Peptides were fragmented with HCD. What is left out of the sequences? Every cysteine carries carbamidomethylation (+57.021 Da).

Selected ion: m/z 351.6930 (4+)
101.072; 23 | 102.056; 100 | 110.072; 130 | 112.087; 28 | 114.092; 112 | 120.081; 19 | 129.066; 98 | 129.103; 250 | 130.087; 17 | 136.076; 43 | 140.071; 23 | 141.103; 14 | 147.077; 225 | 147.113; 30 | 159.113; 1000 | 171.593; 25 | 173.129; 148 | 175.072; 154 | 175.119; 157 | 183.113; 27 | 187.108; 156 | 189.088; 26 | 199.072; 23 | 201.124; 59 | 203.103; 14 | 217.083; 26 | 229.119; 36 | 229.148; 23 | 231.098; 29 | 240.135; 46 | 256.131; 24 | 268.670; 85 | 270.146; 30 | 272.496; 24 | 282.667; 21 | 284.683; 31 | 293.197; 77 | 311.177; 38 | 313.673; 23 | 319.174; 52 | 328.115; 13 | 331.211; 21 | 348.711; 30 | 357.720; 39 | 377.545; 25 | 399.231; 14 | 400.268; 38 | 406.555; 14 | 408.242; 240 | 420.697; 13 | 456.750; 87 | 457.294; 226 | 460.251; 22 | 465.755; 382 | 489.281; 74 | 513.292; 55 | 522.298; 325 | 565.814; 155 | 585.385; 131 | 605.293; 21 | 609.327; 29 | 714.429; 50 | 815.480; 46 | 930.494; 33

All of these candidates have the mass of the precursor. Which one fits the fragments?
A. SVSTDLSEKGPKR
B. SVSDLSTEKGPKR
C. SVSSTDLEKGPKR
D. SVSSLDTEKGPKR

D; SVSSLDTEKGPKR. Ion matches (b and y): 13 for A, 16 for B, 14 for C and 18 for D.

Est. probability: 0.99
Explained peaks:
102.056 → imm E
112.087 → imm R-NH3
147.077 → SS-CO internal
159.113 → a2
173.129 → SL-CO internal
175.072 → SS internal
175.119 → y1
183.113 → SL-H2O internal
187.108 → b2
189.088 → DT-CO internal
199.072 → DT-H2O internal
201.124 → SL internal
203.103 → TE-CO internal
217.083 → DT internal
229.119 → LD internal
229.148 → y4^2+
231.098 → TE internal
256.131 → b3-H2O
272.496 → y7^3+
284.683 → y5-NH3^2+
293.197 → y5^2+
348.711 → y6-H2O^2+
357.720 → y6^2+
377.545 → y10^3+
400.268 → y3
406.555 → y11^3+
408.242 → y7^2+
456.750 → y8-H2O^2+
457.294 → y4
465.755 → y8^2+
513.292 → y9-H2O^2+
522.298 → y9^2+
565.814 → y10^2+
585.385 → y5
609.327 → y11^2+
714.429 → y6
815.480 → y7